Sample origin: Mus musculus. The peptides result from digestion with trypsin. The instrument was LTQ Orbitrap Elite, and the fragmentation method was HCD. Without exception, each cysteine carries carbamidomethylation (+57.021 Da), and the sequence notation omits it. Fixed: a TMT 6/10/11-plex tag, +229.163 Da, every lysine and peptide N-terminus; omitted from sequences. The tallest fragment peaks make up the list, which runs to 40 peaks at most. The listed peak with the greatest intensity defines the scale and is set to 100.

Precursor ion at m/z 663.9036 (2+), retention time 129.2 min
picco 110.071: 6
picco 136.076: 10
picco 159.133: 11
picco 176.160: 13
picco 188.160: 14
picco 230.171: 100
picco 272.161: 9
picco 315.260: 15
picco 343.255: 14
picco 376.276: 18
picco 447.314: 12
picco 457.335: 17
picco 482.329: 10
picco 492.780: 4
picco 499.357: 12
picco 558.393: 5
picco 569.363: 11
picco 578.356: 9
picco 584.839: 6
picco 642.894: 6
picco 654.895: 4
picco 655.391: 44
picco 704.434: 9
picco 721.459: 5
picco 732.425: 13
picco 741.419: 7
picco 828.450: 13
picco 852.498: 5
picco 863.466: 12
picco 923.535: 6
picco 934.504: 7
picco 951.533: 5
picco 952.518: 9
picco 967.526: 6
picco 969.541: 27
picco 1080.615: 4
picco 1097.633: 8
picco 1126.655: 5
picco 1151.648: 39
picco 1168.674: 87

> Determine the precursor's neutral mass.
1325.793 Da, found by subtracting 1.00728 from the m/z and multiplying the difference by 2.

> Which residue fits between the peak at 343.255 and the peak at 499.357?
Difference 156.102, in line with arginine (R) (residue mass 156.101).

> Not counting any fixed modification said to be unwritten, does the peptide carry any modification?
No, none to report.

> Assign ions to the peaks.
376.276 (y1 +K), 447.314 (y2 +A), 578.356 (y3 +M), 741.419 (y4 +Y), 828.450 (y5 +S), 492.780 (y6++ +R), 343.255 (b1 +I), 499.357 (b2 +R), 951.533 (b6), 967.526 (y6-NH3), 482.329 (b2-NH3), 569.363 (b3-NH3), 732.425 (b4-NH3), 863.466 (b5-NH3), 934.504 (b6-NH3), 315.260 (a1), 558.393 (a3), 923.535 (a6), 654.895 (p-H2O++), 655.391 (p-NH3++), 136.076 (imm(Y)), 230.171 (tag ion)

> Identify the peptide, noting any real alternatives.
IRSYMAK
Match confidence: very high, 99%
Runners-up: none in contention